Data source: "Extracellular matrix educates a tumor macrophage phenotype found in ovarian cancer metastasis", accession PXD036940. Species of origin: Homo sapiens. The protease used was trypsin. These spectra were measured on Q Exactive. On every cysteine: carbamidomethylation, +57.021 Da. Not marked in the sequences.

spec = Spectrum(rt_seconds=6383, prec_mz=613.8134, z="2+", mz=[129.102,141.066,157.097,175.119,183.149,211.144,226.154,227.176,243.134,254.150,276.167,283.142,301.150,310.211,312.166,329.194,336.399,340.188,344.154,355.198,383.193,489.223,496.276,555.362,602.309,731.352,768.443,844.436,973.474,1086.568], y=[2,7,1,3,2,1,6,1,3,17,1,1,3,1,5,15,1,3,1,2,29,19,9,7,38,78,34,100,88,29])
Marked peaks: 175.119 = y1+ +R; 329.194 = y3+ +PG; 489.223 = y4+ +C; 602.309 = y5+ +L; 731.352 = y6+ +E; 844.436 = y7+ +L; 973.474 = y8+ +E; 1086.568 = y9+ +L; 141.066 = b1+ +(carb)-P; 254.150 = b2+ +L; 383.193 = b3+ +E; 496.276 = b4+ +L; 312.166 = y3-NH3+; 226.154 = a2+; 355.198 = a3+; 243.134 = internal LE
Match: (carb)-PLELELCPGR
Estimated probability: 80%
Close rivals: none close
Neutral mass: 1225.612 Da